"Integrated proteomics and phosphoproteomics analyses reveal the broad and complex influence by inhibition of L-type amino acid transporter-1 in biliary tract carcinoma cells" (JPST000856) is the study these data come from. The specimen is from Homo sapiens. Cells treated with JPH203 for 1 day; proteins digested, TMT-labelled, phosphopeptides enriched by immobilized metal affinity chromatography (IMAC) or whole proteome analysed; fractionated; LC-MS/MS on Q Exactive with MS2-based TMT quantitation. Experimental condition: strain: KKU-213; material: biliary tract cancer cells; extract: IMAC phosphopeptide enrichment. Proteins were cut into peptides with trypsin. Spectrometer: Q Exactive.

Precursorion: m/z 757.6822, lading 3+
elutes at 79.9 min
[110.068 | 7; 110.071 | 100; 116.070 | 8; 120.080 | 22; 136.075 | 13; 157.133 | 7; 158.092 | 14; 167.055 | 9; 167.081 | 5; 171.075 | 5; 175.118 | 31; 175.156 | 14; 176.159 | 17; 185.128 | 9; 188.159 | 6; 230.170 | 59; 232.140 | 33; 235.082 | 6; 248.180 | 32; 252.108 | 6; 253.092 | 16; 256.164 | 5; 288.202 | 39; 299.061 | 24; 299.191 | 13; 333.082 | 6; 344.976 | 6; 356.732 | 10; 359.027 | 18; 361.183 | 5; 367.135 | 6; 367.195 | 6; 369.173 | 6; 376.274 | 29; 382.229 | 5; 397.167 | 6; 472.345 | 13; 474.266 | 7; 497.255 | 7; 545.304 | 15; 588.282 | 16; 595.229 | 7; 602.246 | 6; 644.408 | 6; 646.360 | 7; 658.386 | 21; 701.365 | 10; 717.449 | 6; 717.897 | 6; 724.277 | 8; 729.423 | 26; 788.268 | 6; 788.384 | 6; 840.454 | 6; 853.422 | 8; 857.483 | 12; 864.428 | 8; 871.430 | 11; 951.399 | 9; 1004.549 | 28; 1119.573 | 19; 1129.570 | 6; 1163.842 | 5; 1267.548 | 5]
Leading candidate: (tmt)-S(ph)M(ox)DELNHDFQALALEGR
P(correct): 99%
Not ruled out: none
Mods: a TMT 6/10/11-plex tag on the N-terminus, phosphorylation on S1 and oxidation on M2; Molecular formula: C90[13C]4H149N25[15N]O35PS; Calculated monoisotopic mass: 2270.0242 Da; Error: +0.3 ppm; Share of listed intensity explained: 55%; Bonds covered: 12 of 16; Species: Homo sapiens; Observed mass: 2270.025 Da
Annotation: imm. H = 110.071, imm. F = 120.080, internal-AL-CO = 157.133, y1-NH3+ = 158.092, y1+ = 175.118, internal-AL = 185.128, whole tag = 230.170, y2+ = 232.140, internal-NH = 252.108, internal-HD = 253.092, internal-ALA = 256.164, y3+ = 361.183, internal-NHD = 367.135, a1+ = 369.173, b1+ = 397.167, y4+ = 474.266, y5+ = 545.304, b3-CH4SO+ = 595.229, y6+ = 658.386, b4-CH4SO+ = 724.277, y7+ = 729.423, b4+ = 788.268, y8-NH3+ = 840.454, y8+ = 857.483, b6-CH4SO+ = 951.399, y9+ = 1004.549, y10+ = 1119.573